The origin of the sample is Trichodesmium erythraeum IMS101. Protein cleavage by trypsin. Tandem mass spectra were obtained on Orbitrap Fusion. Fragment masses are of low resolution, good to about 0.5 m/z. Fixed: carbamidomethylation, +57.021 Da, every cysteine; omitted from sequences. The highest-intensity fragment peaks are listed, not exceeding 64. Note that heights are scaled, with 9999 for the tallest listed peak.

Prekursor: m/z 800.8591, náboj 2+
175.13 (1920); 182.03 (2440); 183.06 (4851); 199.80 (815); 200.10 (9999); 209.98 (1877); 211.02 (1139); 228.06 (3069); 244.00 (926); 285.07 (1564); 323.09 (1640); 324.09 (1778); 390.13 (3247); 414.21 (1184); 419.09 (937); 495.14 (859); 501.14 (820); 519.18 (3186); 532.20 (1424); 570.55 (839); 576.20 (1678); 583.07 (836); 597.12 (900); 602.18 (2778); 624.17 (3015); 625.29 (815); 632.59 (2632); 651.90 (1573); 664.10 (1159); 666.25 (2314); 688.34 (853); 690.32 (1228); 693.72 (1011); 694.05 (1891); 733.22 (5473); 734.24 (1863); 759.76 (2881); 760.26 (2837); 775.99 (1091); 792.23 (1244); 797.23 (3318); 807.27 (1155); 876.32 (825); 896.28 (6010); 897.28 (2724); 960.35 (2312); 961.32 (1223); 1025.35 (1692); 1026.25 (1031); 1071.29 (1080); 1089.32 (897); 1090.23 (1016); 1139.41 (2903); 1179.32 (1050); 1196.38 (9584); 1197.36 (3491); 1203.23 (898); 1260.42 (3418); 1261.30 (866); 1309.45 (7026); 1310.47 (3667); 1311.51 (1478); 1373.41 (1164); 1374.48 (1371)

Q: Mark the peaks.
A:
y1: 175.13
y3: 390.13
y4: 519.18
y5: 666.25
y6: 797.23
y7: 960.35
y8: 1089.32
y9 2+: 602.18
y10: 1260.42
y11: 1373.41
b2: 228.06
y2-H2O: 285.07
y4-H2O: 501.14
b2-H2O: 209.98
b3-H2O: 323.09
b3-NH3: 324.09
b5-NH3: 495.14
a2: 200.10
y7 isotope: 961.32
y10 isotope: 1261.30

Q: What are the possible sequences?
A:
1. QVLGNEYMM[+15.9949]ESQR (confidence 90%)
2. QVLGNEYM[+15.9949]MESQR (confidence 5%)
The fragments leave the site open.